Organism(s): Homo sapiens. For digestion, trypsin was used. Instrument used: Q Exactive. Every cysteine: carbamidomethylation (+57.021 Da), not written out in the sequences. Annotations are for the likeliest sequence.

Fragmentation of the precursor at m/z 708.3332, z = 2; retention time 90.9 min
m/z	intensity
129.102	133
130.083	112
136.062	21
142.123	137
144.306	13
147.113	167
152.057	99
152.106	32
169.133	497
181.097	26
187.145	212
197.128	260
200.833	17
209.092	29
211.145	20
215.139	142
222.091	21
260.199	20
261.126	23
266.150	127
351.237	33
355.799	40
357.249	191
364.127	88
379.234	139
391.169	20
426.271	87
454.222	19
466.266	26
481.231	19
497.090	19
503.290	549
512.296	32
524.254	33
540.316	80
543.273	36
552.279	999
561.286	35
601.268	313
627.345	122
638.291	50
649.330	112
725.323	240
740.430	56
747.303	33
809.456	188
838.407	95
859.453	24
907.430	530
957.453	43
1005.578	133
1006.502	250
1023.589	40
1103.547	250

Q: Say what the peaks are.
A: 147.113 is y1 +K; 260.199 is y2 +I; 357.249 is y3 +P; 638.291 is y5 +NS[+79.9663]; 725.323 is y6 +S; 838.407 is y7 +L; 601.268 is y10++ +PVS[+79.9663]; 215.139 is b2 +LT; 129.102 is y1-H2O; 426.271 is y4-H3PO4; 540.316 is y5-H3PO4; 627.345 is y6-H3PO4; 740.430 is y7-H3PO4; 907.430 is y8-H3PO4; 454.222 is y8-H3PO4++; 1006.502 is y9-H3PO4; 1103.547 is y10-H3PO4; 552.279 is y10-H3PO4++; 197.128 is b2-H2O; 187.145 is a2; 211.145 is int. PI; 364.127 is int. PVS[+79.9663]

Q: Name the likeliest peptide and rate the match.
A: LTPVS[+79.9663]LSNS[+79.9663]PIK (99%)

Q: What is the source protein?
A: Transcriptional regulator ATRX (ATRX, P46100), residues 590 to 601.

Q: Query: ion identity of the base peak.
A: mz=552.279; ion=y10-H3PO4++; description=the last 10 residues (PVSLSNSPIK), charge 2+ after loss of phosphoric acid

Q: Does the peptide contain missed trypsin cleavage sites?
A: None present.